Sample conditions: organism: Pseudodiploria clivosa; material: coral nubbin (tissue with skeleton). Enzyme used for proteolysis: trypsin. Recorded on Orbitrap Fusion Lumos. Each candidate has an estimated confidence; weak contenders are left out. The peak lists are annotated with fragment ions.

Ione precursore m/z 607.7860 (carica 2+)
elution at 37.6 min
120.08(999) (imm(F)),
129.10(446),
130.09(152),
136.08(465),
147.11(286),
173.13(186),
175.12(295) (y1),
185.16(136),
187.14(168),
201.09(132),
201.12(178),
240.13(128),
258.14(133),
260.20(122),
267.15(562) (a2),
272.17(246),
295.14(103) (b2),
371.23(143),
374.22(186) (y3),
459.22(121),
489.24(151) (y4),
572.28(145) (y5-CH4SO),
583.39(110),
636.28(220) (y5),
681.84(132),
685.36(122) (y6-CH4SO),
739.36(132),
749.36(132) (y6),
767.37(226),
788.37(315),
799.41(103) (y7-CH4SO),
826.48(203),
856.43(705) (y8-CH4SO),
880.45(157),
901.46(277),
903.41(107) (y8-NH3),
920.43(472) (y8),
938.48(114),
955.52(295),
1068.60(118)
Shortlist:
1. FFGNLM[Oxidation]DAQR [99%]
PTMs: oxidation on M6
Molecular formula: C53H79N15O16S
Mass error: +2.0 ppm
Share of listed intensity explained: 46%
Bond coverage: 6 of 9
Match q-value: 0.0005
Measured neutral mass: 1213.557 Da